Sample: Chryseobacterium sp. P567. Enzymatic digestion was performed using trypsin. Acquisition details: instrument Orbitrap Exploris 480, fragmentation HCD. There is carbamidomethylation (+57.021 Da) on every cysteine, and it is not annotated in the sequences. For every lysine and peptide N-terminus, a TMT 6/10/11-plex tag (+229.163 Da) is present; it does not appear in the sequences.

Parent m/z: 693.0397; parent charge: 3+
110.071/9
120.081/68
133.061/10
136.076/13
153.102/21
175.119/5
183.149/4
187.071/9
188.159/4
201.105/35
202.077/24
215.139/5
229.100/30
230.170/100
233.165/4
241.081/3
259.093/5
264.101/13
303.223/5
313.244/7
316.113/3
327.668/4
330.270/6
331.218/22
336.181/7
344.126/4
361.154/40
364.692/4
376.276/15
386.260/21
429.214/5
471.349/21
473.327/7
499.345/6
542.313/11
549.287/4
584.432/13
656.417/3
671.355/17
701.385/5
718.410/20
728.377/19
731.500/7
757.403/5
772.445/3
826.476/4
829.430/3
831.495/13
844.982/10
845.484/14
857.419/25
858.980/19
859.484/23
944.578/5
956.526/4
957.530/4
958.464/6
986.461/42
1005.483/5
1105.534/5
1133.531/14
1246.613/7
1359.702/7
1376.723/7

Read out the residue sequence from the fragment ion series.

A neutral mass of 2076.097 Da follows from the precursor at m/z 693.0397 with charge 3+.

In the y series, reading runs from the C-terminus and begins at water plus a proton (19.018):
y1 133.061: +114.043 = N
y2 264.101: +131.040 = M
y3 361.154: +97.053 = P
y4 718.410: +357.256 = K(+229.16)
y5 831.495: +113.085 = L/I
y6 944.578: +113.083 = L/I
What remains between the final y ion and the whole peptide (MH+)? 1132.53 = an unresolved gap

In the b series, reading runs from the N-terminus and begins at a proton (1.007):
b1 331.218: +330.211 = T with the terminal +229.16
b3 542.313: +211.095 = tentatively N + P, order unknown
b4 671.355: +129.042 = E
b5 728.377: +57.022 = G
b6 857.419: +129.042 = E
b7 986.461: +129.042 = E
b8 1133.531: +147.070 = F
b9 1246.613: +113.082 = L/I
b10 1359.702: +113.089 = L/I

Result: T{211.095}EGEEFLLKPMN, incomplete where a mass is shown. Each L may be isoleucine.

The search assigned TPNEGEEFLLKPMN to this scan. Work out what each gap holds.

211.095: PN, 211.096 by calculation
Its calculated mass is 2076.097 Da, and the precursor gives 2076.097.

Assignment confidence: 99%
Peaks accounted for: 230.17 = whole tag, 120.08 = imm. F, 986.46 = b7+, 361.15 = y3+, 201.11 = int PM-CO, 229.10 = int PM, 857.42 = b6+, 859.48 = b11++ isotope, 331.22 = b1+, 471.35 = int LK, 718.41 = y4+, 858.98 = b11++, 728.38 = b5+, 671.36 = b4+, 1133.53 = b8+, 264.10 = y2+, 584.43 = int LLK, 831.50 = y5+, 542.31 = b3+, 133.06 = y1+, 187.07 = int EG, 1246.61 = b9+, 1359.70 = b10+, 731.50 = int FLLK, 958.46 = a7+, 303.22 = a1+, 1105.53 = a8+, 701.39 = y4-NH3+, 259.09 = int EE, 944.58 = y6+, 344.13 = y3-NH3+, 829.43 = a6+, 316.11 = int EGE, 241.08 = int EE-H2O